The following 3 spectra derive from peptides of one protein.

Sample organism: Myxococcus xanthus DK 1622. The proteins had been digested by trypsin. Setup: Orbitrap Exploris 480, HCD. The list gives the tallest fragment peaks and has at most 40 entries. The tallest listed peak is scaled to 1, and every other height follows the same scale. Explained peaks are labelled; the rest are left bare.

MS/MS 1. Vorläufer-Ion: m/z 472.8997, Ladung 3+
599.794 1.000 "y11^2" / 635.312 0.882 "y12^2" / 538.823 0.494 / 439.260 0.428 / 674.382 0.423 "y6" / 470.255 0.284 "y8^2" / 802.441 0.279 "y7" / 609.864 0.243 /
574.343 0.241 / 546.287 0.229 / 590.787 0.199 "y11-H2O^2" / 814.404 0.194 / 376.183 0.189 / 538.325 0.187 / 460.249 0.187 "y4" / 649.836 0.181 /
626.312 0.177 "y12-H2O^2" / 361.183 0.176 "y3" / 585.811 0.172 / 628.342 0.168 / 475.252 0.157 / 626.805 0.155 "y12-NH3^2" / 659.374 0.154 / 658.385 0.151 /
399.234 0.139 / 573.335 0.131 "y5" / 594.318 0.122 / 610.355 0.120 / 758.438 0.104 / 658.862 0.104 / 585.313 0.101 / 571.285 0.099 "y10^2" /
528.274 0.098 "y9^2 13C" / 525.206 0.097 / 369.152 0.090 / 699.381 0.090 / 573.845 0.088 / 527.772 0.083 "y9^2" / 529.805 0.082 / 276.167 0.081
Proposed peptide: FAGSDHQTLVEGR
Conf.: 99%
Close rivals: none in contention

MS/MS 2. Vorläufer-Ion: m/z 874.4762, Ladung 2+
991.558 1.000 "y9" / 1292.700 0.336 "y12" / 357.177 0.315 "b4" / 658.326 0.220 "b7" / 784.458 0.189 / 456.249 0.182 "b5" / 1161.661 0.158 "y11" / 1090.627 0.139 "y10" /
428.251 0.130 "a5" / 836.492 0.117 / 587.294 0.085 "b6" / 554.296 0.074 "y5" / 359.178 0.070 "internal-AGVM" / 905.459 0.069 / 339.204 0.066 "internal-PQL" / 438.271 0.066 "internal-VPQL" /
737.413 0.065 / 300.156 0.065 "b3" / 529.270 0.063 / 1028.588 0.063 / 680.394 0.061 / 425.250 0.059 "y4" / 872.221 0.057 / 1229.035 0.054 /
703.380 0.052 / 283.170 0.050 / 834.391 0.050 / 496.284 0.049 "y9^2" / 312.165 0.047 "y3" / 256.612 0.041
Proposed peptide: DLAGVMAVPQLVEIGVH
Conf.: 99%
Close rivals: none in contention

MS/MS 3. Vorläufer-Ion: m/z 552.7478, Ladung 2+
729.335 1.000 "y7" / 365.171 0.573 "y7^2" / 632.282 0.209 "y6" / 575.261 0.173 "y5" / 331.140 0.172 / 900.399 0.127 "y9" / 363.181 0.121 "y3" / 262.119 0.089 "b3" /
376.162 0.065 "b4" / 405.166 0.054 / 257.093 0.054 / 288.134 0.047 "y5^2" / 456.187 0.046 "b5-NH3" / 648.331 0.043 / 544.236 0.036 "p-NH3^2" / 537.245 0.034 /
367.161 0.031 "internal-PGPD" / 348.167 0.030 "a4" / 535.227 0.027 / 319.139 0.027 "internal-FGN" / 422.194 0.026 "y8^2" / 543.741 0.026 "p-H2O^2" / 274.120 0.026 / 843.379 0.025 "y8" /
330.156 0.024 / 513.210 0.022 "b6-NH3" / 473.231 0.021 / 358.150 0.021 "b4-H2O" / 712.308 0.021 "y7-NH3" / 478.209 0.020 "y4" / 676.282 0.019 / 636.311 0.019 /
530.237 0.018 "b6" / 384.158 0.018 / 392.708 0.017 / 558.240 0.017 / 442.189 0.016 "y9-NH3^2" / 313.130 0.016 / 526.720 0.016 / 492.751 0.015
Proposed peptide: GFGNPGPDMGR
Conf.: 99%
Close rivals: none in contention

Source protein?
Peptidase, U32 family (MXAN_5839, Q1D047).

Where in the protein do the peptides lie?
DLAGVMAVPQLVEIGVH (225-241), FAGSDHQTLVEGR (299-311), GFGNPGPDMGR (414-424).

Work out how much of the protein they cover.
Out of 878 residues, 41; that is 5%.